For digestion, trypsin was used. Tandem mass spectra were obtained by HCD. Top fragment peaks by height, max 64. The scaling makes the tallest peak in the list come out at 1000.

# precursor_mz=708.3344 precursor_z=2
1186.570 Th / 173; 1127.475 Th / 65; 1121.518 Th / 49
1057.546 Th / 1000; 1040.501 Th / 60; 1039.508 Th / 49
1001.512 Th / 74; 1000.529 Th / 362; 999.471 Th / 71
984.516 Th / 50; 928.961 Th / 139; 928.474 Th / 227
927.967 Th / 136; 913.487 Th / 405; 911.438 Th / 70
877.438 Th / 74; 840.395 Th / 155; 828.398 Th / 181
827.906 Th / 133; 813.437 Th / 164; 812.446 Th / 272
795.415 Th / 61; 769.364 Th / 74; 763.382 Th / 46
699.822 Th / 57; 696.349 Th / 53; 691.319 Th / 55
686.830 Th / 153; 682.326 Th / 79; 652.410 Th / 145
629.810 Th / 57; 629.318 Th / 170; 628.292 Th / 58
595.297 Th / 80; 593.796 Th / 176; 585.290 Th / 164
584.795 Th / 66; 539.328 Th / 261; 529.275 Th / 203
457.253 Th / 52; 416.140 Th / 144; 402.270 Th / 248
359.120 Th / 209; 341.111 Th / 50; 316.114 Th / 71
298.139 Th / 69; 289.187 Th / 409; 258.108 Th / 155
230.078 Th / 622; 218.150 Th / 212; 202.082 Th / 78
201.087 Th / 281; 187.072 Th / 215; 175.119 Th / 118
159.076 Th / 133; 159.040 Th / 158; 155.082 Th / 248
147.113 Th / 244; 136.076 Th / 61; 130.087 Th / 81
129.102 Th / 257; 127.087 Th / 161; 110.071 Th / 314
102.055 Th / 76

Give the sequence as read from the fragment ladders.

The precursor ion at m/z 708.3344 carries charge 2+, so its neutral mass is 1414.654 Da.

y ladder, read from the C-terminal end, beginning with water plus a proton (19.018):
y1 147.113: +128.095 = K
y2 218.150: +71.037 = A
y3 289.187: +71.037 = A
y4 402.270: +113.083 = L/I
y5 539.328: +137.058 = H
y6 652.410: +113.082 = L/I
y7 812.446: +160.036 = C(+57.02)
y8 913.487: +101.041 = T
y9 1000.529: +87.042 = S
y10 1057.546: +57.017 = G
Last y -> MH+ (whole peptide): 358.12 = a gap, left open

In the b series, reading runs from the N-terminus and begins at a proton (1.007):
b1 159.040: +158.033 = D with the terminal +43.01
b2 230.078: +71.038 = A
b3 359.120: +129.042 = E
b4 416.140: +57.020 = G
b? 1127.475: +711.335 = a gap, left open
Mass difference, last b ion to MH+ minus H2O: 270.18 = a gap, left open

The peptide [+43.0058]-DAEGSTC[+57.0215]LHLAAK is the match, with a theoretical mass of 1414.651 Da. Caveat: nothing in these steps tells L from I.

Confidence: near certain, 99%
Explained peaks: {"1057.546": "y10", "230.078": "b2", "289.187": "y3", "913.487": "y8", "1000.529": "y9", "110.071": "immonium H", "201.087": "int AE", "812.446": "y7", "539.328": "y5", "129.102": "y1-H2O", "402.270": "y4", "147.113": "y1", "187.072": "int EG", "218.150": "y2", "359.120": "b3", "529.275": "y10^2", "593.796": "y11^2", "629.318": "y12^2", "585.290": "y11-NH3^2", "159.040": "b1", "258.108": "int AEG", "652.410": "y6", "416.140": "b4", "159.076": "int EG-CO", "130.087": "y1-NH3", "202.082": "a2", "102.055": "immonium E", "584.795": "y11-H2O^2", "1127.475": "b10", "795.415": "y7-NH3", "699.822": "precursor-NH3^2", "457.253": "y8^2", "341.111": "b3-H2O"}